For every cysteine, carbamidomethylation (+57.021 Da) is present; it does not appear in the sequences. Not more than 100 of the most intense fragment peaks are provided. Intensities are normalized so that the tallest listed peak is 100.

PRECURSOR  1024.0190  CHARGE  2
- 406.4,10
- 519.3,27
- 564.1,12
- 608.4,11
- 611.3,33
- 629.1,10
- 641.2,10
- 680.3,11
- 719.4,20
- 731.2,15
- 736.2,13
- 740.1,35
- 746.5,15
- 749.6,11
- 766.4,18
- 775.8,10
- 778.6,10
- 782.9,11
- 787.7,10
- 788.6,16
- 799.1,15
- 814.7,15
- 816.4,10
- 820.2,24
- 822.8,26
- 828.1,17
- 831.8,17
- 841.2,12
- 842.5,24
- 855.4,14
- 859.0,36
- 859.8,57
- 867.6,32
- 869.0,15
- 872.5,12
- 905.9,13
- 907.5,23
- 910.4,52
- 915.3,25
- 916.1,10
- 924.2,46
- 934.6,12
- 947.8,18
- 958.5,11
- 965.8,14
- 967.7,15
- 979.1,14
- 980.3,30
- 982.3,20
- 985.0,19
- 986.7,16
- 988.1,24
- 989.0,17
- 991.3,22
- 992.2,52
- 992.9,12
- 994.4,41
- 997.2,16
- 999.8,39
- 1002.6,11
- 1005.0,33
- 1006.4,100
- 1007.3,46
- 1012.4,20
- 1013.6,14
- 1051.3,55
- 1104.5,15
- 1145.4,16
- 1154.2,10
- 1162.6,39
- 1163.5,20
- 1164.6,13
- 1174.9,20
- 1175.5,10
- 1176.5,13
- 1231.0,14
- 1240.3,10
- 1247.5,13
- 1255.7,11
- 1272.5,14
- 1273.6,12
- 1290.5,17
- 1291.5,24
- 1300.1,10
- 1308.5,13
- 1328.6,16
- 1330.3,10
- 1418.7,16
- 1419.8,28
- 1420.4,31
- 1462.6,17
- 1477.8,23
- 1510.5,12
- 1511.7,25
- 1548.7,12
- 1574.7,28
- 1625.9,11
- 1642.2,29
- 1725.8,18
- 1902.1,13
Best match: SLIANEEQGNGNTSLLTGTK [secure, 99%]
Modified residues: none; Chemical formula: C84H143N25O34; Calculated monoisotopic mass: 2046.0229 Da; Precursor mass error: +0.3 ppm; Intensity explained: 17%; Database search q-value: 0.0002; Protein: Uncharacterized protein (KP509_22G072300, A0A8T2S7F8); Order not fixed by the main ion series: S1-L2, I3-N5, G9-G11, N12-T13, S14-L15, T17-K20
Fragment matches:
406.4,y4
519.3,y5
719.4,y7
934.6,y9
1162.6,y12
1290.5,y13
1419.8,y14
1548.7,y15
924.2,y18 2+
1328.6,b13
611.3,b6-NH3
1511.7,b15-NH3
1725.8,b17-NH3
867.6,y17 2+ or b8-H2O
1163.5,y12 isotope

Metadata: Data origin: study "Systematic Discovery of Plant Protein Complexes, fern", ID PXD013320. Organism: Ceratopteris richardii. Sample details: run type: fraction series; material: frond extract; extract: native extract, size exclusion chromatography. Protease: trypsin. The instrument used was Orbitrap Fusion. Expect fragment mass errors of up to 0.5 m/z.